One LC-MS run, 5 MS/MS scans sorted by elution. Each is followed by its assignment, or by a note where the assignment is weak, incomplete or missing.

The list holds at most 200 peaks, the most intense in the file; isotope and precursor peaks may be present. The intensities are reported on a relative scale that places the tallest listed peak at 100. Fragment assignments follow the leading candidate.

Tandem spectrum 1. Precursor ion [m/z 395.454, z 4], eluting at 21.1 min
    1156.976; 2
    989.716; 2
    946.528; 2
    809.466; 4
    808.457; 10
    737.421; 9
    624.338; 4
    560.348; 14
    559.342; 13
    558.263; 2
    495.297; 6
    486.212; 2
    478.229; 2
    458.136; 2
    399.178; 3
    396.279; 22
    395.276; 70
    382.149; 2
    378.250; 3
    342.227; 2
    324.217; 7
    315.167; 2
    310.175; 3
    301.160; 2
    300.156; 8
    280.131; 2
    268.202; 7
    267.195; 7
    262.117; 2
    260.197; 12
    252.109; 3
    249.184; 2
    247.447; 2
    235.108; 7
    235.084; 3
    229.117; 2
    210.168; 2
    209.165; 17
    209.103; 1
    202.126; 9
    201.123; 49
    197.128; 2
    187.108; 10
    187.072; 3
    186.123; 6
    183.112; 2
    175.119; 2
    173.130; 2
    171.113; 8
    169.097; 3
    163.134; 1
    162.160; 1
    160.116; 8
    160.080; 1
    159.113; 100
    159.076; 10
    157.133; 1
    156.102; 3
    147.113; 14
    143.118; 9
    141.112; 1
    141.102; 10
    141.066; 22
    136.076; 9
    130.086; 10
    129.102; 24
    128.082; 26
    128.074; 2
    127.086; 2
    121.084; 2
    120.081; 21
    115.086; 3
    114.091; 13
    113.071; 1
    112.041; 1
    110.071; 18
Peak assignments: Imm-H at 110.07; Imm-F at 120.08; Imm-F isotope at 121.08; y1-H2O at 129.10; y1-NH3 at 130.09; Imm-Y at 136.08; y1 at 147.11; a2 at 159.11; a2 isotope at 160.12; b2-H2O at 169.10; b2 at 187.11; y2 at 310.18; int. FNH at 399.18; b9^2 at 478.23; y3 at 495.30; y4 at 624.34; y5 at 737.42; y6 at 808.46; y6 isotope at 809.47
Proposed sequence: SVADFNHALEK[Carbamidomethyl]YK
Confidence: leaning, 70%
Competing matches: n/a

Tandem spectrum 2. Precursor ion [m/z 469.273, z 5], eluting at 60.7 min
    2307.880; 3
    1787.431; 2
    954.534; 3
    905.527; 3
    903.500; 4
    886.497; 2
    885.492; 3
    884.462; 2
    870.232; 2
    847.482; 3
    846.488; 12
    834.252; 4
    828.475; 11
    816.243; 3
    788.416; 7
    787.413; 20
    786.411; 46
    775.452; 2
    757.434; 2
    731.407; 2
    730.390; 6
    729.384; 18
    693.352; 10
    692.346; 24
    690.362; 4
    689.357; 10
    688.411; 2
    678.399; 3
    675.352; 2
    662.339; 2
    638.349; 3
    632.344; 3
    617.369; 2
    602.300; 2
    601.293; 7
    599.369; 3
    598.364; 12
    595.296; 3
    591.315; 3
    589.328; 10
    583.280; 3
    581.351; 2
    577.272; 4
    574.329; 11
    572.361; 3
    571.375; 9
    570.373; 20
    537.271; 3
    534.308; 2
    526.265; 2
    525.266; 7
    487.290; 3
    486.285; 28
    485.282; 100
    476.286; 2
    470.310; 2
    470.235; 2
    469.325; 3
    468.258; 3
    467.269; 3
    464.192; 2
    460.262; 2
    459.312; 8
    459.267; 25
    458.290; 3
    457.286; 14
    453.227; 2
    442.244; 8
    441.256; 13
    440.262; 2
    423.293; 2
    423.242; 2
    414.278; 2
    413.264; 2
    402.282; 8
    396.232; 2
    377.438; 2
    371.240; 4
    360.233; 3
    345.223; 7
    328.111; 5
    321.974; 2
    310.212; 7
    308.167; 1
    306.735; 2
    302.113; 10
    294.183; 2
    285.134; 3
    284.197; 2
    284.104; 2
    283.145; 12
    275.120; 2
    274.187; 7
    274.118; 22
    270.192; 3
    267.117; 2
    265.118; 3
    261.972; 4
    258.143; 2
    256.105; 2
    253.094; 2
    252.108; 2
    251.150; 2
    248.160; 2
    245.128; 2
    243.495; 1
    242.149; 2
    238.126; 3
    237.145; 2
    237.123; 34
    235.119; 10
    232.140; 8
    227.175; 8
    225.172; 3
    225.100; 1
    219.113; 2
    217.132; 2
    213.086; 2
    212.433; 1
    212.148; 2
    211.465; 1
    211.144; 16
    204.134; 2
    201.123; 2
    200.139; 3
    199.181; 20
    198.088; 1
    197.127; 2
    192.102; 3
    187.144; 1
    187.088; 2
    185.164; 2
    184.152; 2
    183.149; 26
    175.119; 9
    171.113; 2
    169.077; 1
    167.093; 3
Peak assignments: no assignments
Proposed sequence: not identified

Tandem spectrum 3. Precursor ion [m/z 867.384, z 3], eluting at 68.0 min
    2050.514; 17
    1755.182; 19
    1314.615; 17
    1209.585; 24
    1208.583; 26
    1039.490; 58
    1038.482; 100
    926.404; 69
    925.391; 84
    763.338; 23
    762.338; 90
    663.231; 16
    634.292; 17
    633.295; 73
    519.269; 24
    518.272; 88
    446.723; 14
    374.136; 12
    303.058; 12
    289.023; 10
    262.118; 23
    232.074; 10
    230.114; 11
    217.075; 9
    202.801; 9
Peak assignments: int. TQ at 230.11; b2 at 232.07; y5 at 518.27; y6 at 633.30; y7 at 762.34; y7 isotope at 763.34; y8 at 925.39; y9 at 1038.48; y9 isotope at 1039.49; y11 at 1208.58; y11 isotope at 1209.59
Proposed sequence: AC[Carbamidomethyl]NDGVSEGC[Carbamidomethyl]TQLGIIYEN[Deamidated]GQGTR
Confidence: fairly confident, 90%
Competing matches: n/a
Explained intensity: 69% | Bond coverage: 7 of 23 | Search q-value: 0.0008 | Taxon: Helicobacter pylori

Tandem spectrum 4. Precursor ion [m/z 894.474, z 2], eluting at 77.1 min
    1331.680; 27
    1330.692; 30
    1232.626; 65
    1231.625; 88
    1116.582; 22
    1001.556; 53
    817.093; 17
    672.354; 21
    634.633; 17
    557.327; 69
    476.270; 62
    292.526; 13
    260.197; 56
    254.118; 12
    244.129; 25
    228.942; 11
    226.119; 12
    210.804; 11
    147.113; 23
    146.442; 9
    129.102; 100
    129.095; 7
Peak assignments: y1-H2O at 129.10; y1 at 147.11; int. DK at 244.13; y2 at 260.20; y4 at 476.27; b5 at 557.33; b6 at 672.35; y9 at 1001.56; y10 at 1116.58; y11 at 1231.63; y11 isotope at 1232.63; y12 at 1330.69
Proposed sequence: ITDKVDN[Deamidated]LNQAVSEIK
Confidence: leaning, 70%
Competing matches: ITDKVDNLN[Deamidated]QAVSEIK, doubtful, 15%
The site of the modification is ambiguous.
Taxon: Helicobacter pylori

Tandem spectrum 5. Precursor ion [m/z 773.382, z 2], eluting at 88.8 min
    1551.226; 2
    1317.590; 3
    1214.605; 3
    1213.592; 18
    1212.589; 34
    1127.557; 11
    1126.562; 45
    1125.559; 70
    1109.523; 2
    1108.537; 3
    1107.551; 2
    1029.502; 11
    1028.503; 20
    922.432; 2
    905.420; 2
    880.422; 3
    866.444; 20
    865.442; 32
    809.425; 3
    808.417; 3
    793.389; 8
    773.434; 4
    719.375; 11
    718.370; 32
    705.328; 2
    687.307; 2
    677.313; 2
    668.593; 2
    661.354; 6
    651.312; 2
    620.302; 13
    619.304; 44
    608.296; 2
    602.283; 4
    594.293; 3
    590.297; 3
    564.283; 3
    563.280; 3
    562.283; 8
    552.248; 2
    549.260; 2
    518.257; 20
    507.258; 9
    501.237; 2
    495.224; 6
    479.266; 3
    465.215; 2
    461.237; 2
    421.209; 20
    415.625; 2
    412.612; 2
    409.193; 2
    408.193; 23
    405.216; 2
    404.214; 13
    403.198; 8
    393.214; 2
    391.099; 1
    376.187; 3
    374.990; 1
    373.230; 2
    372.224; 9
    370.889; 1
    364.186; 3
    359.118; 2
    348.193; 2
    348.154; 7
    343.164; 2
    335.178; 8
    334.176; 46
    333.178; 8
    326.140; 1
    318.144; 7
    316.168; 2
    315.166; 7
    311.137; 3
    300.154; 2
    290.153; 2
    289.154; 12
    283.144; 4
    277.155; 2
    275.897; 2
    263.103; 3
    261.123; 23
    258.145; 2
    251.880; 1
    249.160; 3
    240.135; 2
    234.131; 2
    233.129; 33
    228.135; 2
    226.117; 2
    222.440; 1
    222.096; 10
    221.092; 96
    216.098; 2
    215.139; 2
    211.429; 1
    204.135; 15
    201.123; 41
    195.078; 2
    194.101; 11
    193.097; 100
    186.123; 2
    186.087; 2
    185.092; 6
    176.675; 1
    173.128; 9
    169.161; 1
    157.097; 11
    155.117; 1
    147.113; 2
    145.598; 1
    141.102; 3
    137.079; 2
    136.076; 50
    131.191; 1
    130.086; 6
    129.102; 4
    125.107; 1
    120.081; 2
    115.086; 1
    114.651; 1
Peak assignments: Imm-F at 120.08; y1-H2O at 129.10; y1-NH3 at 130.09; Imm-Y at 136.08; Imm-Y isotope at 137.08; y1 at 147.11; int. SP-CO at 157.10; int. LS-CO at 173.13; int. SP at 185.09; int. NA at 186.09; a2 at 193.10; a2 isotope at 194.10; int. LS at 201.12; int. TN at 216.10; b2 at 221.09; b2 isotope at 222.10; int. PY-CO at 233.13; int. PY-CO isotope at 234.13; int. YL-CO at 249.16; int. PY at 261.12; int. YL at 277.16; int. YF-CO at 283.14; int. YF at 311.14; y2-H2O at 315.17; y2-H2O isotope at 316.17; y2 at 333.18; b3 at 334.18; b3 isotope at 335.18; int. SPY at 348.15; int. FVT at 348.19; int. YLS at 364.19; a4 at 393.21; b4-H2O at 403.20; y3 at 404.21; y3 isotope at 405.22; int. PYF at 408.19; int. PYF isotope at 409.19; b4 at 421.21; int. YLSP at 461.24; int. SPYF at 495.22; int. PYFV at 507.26; b5 at 518.26; y5-NH3 at 602.28; y5 at 619.30; y5 isotope at 620.30; y6 at 718.37; y6 isotope at 719.38; y7 at 865.44; y7 isotope at 866.44; b9 at 1028.50; b9 isotope at 1029.50; y9-H2O at 1107.55; y9-NH3 at 1108.54; y9 at 1125.56; y9 isotope at 1126.56; y9 2nd isotope at 1127.56; y10 at 1212.59; y10 isotope at 1213.59; y10 2nd isotope at 1214.61
Proposed sequence: GYLSPYFVTNAE[Carbamidomethyl]K
Confidence: leaning, 70%
Competing matches: n/a

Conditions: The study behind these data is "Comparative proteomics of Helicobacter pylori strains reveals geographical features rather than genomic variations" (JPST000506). Sample details: organism: Helicobacter pylori. Protein digestion was performed with trypsin.